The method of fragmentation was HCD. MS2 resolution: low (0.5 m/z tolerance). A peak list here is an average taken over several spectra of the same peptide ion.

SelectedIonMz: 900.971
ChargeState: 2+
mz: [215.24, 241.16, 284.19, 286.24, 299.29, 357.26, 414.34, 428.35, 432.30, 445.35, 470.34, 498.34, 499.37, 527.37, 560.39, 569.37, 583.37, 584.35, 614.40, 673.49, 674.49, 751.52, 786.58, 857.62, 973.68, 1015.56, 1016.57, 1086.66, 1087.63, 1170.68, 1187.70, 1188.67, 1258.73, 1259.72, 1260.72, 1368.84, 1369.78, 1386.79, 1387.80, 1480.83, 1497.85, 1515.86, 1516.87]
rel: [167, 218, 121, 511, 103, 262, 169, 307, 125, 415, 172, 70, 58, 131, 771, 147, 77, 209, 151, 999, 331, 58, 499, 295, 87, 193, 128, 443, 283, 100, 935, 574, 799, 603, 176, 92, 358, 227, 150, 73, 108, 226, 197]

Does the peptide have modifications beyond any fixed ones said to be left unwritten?
No modifications to list.

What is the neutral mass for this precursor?
1799.927 Da; that is (m/z − 1.00728) times 2.

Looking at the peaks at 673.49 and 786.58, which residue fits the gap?
With a residue mass of 113.08, leucine or isoleucine (L/I) matches the gap of 113.09.

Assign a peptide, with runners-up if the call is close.
TAIEQATDNAILDQLGK [confident]

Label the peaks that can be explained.
286.24,b3
299.29,y3-H2O
428.35,y4-NH3
445.35,y4
560.39,y5
614.40,b6
673.49,y6
674.49,y6+i
786.58,y7
857.62,y8
1015.56,b10
1016.57,b10+i
1086.66,y10
1087.63,y10+i
1170.68,y11-NH3
1187.70,y11
1188.67,y11+i
1258.73,y12
1259.72,y12+i
1368.84,y13-H2O
1369.78,y13-NH3
1386.79,y13
1387.80,y13+i
1497.85,y14-H2O
1515.86,y14
1516.87,y14+i

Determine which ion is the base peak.
Ion y6 is the peak at m/z 673.49: the last 6 residues (LDQLGK), charge 1+.

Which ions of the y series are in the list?
y4, y5, y6, y7, y8, y10, y11, y12, y13 and y14.

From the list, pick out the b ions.
b3, b6 and b10.

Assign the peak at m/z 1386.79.
For m/z 1386.79, the assignment is y13: the last 13 residues (QATDNAILDQLGK), charge 1+.